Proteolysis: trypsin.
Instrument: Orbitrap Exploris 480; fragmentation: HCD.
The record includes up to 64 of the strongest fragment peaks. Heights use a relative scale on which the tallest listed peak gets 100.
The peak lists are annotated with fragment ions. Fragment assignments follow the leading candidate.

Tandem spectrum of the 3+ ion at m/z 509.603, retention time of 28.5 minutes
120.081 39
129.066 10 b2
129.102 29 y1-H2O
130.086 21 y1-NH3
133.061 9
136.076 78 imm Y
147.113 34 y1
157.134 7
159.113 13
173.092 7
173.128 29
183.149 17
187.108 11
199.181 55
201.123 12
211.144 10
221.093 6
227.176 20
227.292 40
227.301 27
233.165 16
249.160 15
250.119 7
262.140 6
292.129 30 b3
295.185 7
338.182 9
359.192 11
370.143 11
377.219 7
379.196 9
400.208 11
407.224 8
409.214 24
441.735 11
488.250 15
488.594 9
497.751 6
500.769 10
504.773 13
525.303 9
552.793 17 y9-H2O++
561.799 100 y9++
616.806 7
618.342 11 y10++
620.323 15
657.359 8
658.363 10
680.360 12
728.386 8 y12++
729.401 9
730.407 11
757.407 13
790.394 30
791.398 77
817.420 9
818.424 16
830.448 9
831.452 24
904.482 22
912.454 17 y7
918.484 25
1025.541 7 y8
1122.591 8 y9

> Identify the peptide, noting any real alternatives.
AGYIPIDEDRLHK
Assignment confidence: 99%
Lower-ranked matches: none